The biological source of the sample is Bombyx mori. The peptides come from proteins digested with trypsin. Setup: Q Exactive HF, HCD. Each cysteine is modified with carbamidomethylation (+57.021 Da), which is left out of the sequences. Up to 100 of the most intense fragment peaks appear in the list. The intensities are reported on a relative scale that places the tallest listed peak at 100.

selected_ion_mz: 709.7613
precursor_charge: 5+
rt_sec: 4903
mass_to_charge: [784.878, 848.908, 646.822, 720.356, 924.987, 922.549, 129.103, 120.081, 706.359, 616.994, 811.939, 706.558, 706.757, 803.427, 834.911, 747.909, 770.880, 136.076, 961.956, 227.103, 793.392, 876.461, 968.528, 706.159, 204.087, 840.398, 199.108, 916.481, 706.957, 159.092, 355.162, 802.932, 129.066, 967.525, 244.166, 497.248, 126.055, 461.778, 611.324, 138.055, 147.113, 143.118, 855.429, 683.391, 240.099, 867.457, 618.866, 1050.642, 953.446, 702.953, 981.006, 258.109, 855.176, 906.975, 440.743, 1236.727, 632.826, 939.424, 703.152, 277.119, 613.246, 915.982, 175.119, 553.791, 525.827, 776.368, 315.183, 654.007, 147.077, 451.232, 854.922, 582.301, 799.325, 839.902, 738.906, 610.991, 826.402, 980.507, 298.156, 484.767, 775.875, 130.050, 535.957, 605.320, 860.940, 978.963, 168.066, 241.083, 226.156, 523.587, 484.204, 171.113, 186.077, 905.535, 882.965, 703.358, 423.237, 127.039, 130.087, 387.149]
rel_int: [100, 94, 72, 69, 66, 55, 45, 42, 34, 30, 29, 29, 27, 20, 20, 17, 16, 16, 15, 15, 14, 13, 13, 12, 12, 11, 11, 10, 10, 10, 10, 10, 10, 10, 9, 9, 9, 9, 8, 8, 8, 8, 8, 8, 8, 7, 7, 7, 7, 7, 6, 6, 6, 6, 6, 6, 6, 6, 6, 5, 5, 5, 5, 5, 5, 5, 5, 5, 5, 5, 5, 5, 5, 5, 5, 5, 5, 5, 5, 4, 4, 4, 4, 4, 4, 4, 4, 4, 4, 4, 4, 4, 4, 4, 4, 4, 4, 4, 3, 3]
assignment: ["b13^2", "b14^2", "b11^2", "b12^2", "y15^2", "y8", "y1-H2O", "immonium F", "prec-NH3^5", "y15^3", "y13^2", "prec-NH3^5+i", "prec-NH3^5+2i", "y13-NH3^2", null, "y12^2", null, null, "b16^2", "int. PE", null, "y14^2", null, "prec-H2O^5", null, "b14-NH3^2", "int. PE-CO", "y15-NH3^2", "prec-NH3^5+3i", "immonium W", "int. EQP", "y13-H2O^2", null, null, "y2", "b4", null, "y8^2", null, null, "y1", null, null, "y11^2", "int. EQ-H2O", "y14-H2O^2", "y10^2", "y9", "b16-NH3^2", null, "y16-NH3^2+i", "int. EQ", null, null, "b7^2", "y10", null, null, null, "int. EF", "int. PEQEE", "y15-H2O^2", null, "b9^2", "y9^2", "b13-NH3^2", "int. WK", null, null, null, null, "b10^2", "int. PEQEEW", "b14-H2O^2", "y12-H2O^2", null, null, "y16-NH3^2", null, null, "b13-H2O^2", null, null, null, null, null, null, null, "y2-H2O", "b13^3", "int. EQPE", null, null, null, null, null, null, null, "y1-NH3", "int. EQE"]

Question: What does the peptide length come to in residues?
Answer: 29 amino acid residues.

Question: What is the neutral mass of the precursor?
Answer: 3543.770 Da, obtained as 5 × (m/z − 1.00728).

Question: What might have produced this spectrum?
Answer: RPQDNLRPEGEFEQPEQEEWKPAERPKPK
Conf.: 0.99

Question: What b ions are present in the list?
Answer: b4, b7, b9, b10, b11, b12, b13, b14 and b16.

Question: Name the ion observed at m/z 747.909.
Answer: m/z 747.909 is identified as y12^2, representing the last 12 residues (EEWKPAERPKPK), charge 2+.

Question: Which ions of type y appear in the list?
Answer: y1, y2, y8, y9, y10, y11, y12, y13, y14 and y15.